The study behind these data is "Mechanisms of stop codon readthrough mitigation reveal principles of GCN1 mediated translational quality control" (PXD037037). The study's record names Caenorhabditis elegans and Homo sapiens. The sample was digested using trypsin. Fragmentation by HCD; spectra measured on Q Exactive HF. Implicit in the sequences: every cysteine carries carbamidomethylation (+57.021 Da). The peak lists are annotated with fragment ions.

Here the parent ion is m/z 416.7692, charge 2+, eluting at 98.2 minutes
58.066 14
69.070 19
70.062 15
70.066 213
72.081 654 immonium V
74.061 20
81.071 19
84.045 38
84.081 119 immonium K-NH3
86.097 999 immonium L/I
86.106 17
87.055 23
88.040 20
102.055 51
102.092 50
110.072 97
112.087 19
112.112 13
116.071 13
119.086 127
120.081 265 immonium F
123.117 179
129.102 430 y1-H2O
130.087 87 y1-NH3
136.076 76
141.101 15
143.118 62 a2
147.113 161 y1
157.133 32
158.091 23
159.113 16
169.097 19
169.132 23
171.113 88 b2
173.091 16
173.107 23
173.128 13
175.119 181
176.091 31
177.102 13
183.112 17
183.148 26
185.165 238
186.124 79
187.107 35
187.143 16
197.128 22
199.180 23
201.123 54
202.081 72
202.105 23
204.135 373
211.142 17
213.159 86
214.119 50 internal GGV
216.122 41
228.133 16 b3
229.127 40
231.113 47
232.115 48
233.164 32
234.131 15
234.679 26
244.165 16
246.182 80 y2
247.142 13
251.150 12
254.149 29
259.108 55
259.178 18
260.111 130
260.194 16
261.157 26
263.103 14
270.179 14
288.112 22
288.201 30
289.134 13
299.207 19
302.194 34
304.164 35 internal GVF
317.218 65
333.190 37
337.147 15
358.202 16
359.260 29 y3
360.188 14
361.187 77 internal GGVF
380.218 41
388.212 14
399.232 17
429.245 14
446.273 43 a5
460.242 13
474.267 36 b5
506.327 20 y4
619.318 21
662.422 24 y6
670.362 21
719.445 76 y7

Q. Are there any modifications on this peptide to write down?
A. The answer is no.

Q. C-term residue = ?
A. K, lysine.

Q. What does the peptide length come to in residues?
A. Residues: 8.

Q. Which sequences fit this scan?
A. LGGVFIVK (99%)

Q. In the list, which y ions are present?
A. y1, y2, y3, y4, y6 and y7.